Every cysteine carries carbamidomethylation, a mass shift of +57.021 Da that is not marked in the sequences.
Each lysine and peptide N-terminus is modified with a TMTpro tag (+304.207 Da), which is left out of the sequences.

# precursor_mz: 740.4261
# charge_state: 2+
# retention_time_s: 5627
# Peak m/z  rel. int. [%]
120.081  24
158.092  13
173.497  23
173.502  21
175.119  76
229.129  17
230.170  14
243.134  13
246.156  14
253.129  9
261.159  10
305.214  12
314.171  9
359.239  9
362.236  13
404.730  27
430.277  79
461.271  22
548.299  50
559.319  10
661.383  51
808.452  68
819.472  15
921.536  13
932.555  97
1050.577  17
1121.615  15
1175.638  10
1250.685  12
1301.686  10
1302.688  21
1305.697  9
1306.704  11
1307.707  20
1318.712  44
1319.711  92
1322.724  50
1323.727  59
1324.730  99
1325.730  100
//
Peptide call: GADIFLEALAR
Confidence: almost certain, 99%
PTMs: only the fixed ones
Elemental formula: C61[13C]7H111N15[15N]2O19
Monoisotopic mass: 1478.8418 Da
Error: -2.8 ppm
Intensity explained: 49%
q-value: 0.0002
Protein's organism: Rattus norvegicus
Observed mass: 1478.838 Da
Identified fragments: {"932.555": "y8+", "430.277": "y4+", "175.119": "y1+", "808.452": "b5+", "661.383": "b4+", "548.299": "b3+", "120.081": "imm F", "1050.577": "b7+", "229.129": "y2-NH3+", "1121.615": "b8+", "819.472": "y7+", "246.156": "y2+", "362.236": "b1+", "921.536": "b6+", "243.134": "internal LE", "158.092": "y1-NH3+", "305.214": "intact tag", "559.319": "y5+", "261.159": "internal IF", "314.171": "internal LEA", "359.239": "y3+"}

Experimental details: The sample was prepared from Rattus norvegicus. The peptides come from proteins digested with trypsin. Fragmentation was carried out by HCD, with Orbitrap Fusion as the instrument.